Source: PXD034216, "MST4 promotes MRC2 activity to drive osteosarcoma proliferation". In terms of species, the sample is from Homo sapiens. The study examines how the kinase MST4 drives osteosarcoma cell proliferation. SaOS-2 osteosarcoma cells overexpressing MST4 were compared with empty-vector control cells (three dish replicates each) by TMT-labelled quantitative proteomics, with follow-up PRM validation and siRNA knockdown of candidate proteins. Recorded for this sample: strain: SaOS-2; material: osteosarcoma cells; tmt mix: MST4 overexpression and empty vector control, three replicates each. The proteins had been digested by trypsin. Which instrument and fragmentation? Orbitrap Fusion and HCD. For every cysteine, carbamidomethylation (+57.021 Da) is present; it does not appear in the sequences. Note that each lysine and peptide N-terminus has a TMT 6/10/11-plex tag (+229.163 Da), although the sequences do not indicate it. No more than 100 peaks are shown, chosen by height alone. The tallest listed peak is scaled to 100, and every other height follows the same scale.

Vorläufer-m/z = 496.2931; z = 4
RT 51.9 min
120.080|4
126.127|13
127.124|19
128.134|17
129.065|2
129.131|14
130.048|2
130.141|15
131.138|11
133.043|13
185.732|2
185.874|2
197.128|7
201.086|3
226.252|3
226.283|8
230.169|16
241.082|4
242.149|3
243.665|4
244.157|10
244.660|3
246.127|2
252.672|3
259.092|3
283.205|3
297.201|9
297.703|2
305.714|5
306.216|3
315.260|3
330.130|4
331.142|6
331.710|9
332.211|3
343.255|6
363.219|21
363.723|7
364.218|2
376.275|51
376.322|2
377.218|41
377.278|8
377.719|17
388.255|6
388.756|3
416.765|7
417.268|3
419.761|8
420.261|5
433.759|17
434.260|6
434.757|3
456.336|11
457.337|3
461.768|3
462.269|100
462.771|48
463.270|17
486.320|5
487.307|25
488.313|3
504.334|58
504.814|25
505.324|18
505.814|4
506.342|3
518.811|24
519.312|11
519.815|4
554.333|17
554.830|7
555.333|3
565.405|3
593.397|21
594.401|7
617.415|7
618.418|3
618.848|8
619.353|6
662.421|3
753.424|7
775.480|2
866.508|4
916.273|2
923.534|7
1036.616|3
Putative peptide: ILHCLGLAEEIQK
P(correct): 99%
PTMs: only the fixed ones
Elemental formula: C83[13C]8H154N20[15N]2O24S
Monoisotopic mass: 1981.1436 Da
Error: -0.2 ppm
Order not fixed by the main ion series: none
What each peak is:
126.127	tag reporter
127.124	tag reporter
128.134	tag reporter
129.131	tag reporter
130.141	tag reporter
131.138	tag reporter
133.043	C(cam) immonium
201.086	int. AE
230.169	intact tag
241.082	int. EE-18
242.149	int. IQ
244.157	y2-17^2+
244.660	y2-17^2+ 13C
252.672	y2^2+
259.092	int. EE
297.201	b3^2+
297.703	b3^2+ 13C
315.260	a1
330.130	int. AEE
331.142	int. CLG
343.255	b1
376.275	y1
377.218	b4^2+
377.278	y1 13C
377.719	b4^2+ 13C
433.759	b5^2+
434.260	b5^2+ 13C
456.336	b2
457.337	b2 13C
462.269	b6^2+
462.771	b6^2+ 13C
463.270	b6^2+ 13C2
486.320	y2-18
487.307	y2-17
488.313	y2-17 13C
504.334	y2
518.811	b7^2+
519.312	b7^2+ 13C
519.815	b7^2+ 13C2
554.333	b8^2+
554.830	b8^2+ 13C
555.333	b8^2+ 13C2
565.405	a3
593.397	b3
594.401	b3 13C
617.415	y3
618.418	y3 13C
618.848	b9^2+
619.353	b9^2+ 13C
753.424	b4
866.508	b5
923.534	b6
1036.616	b7